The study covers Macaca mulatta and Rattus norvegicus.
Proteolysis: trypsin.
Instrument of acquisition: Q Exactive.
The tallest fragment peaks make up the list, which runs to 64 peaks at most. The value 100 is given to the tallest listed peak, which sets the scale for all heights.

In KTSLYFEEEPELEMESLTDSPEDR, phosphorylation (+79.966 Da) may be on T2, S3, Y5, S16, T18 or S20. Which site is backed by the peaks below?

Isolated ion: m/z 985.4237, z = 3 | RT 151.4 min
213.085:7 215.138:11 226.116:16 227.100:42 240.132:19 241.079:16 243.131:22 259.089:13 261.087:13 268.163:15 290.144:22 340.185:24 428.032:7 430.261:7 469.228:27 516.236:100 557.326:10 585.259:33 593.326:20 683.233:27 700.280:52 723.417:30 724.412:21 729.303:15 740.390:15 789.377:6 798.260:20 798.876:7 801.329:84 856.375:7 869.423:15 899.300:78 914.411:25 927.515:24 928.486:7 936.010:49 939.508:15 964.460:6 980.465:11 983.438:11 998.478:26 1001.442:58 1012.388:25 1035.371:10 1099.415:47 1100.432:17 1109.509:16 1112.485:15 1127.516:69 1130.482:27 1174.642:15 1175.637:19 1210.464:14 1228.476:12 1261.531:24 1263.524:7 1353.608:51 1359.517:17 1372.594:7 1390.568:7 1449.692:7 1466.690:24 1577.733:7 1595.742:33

Ion(s) y5 at 683.233 and y6 at 798.260: match for S20, no match for T18. y5 at 683.233, y7 at 899.300 and y8 at 1012.388 will fit S20 but will not fit S16. y7 at 899.300, b9 at 1127.516 and b11 at 1353.608: consistent with S20, not with Y5. It is on S20, making the peptide KTSLYFEEEPELEMESLTDS(+79.97)PEDR.

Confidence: confident
Annotation: y4 516.24; y13^2+ 801.33; y7 899.30; b9 1127.52; y9-98 1001.44; y6-98 700.28; b11 1353.61; y9 1099.42; EP internal 227.10; b13 1595.74; y5-98 585.26; y10-98 1130.48; y5 683.23; EPEL internal 469.23; b8 998.48; y8-98 914.41; y8 1012.39; PEL internal 340.19; b12 1466.69; y11-98 1261.53; y2 290.14; EL internal 243.13; b5 593.33; y6 798.26; y11 1359.52; EE-18 internal 241.08; b9-18 1109.51; b6 740.39; b7 869.42; PELEME internal 729.30; y10-18 1210.46; EM internal 261.09; EE internal 259.09; y10 1228.48; b8-18 980.47; LT internal 215.14; b13-18 1577.73; b4 430.26; b23^2+ 1390.57; b13-18^2+ 789.38